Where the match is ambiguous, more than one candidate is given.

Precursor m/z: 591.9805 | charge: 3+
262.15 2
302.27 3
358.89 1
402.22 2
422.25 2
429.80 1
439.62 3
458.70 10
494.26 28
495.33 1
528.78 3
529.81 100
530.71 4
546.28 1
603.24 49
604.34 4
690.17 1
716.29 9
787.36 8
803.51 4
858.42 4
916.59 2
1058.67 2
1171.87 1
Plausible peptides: {"[TMT6plex]-MEEALLAALPEDSR": "near certain"}
Chemical formula: C73[13C]4H129N18[15N]O26S; Theoretical neutral mass: 1772.9181 Da; Mass error: +0.9 ppm; Matched intensity: 92%; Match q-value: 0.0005; Precursor neutral mass: 1772.920 Da; Specificity: one end was not made by the enzyme; Order taken from the database: M1-L5, P10-D12, S13-R14
Peak annotations:
ion	m/z
y2+	262.15
y5++	302.27
b6++	458.70
b7++	494.26
b8++	529.81
y5+	603.24
y5+ isotope	604.34
y6+	716.29
y7+	787.36
b5+	803.51
y8+	858.42
b6+	916.59
b8+	1058.67

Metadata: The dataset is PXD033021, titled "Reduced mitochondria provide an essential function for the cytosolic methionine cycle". Sample species: Paratrimastix pyriformis. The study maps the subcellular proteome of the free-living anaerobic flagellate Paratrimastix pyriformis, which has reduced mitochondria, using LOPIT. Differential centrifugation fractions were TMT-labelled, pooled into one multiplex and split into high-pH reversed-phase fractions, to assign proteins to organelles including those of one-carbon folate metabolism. Sample conditions: material: cells; tmt channels: differential centrifugation subcellular fractions (LOPIT). Proteolysis was carried out with trypsin. MS/MS on Orbitrap Fusion, fragmentation by CID. Fragments were measured at unit resolution, so match them within 0.5 m/z.